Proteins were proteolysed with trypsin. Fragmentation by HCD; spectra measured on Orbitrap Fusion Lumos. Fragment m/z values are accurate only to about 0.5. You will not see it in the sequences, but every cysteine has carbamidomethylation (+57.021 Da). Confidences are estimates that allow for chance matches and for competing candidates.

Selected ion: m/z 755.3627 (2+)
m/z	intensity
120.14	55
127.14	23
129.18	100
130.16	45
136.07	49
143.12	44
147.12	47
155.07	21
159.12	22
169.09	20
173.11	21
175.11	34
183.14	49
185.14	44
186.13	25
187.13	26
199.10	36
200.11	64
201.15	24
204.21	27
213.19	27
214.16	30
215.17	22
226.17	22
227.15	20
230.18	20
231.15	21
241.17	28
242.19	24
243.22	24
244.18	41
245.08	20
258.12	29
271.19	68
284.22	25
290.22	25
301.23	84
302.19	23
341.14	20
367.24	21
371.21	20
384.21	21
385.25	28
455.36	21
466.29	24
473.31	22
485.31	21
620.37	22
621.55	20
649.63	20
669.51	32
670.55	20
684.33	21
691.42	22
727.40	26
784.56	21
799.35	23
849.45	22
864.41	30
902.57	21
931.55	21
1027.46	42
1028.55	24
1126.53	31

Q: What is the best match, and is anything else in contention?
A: AQALVYDEFGDPGK - 99%

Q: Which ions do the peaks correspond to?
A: {"y1": 147.12, "y2": 204.21, "y3": 301.23, "y5": 473.31, "y6": 620.37, "y8": 864.41, "y9": 1027.46, "y10": 1126.53, "b2": 200.11, "b3": 271.19, "b4": 384.21, "y1-H2O": 129.18, "y2-NH3": 187.13, "y3-NH3": 284.22, "b2-NH3": 183.14, "b4-NH3": 367.24, "b5-NH3": 466.29, "a3": 243.22, "a5": 455.36, "immonium F": 120.14, "immonium Y": 136.07, "y9 iso1": 1028.55}

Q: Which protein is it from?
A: Enoyl-[acyl-carrier-protein] reductase, mitochondrial (A0A913Y1F2), residues 36 to 49.

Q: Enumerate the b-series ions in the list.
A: b2, b3 and b4.

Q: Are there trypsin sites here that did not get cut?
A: Missed cleavages: none.

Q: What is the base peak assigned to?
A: At m/z 129.18 the ion is y1-H2O, which denotes the last residue (K), charge 1+ after loss of water.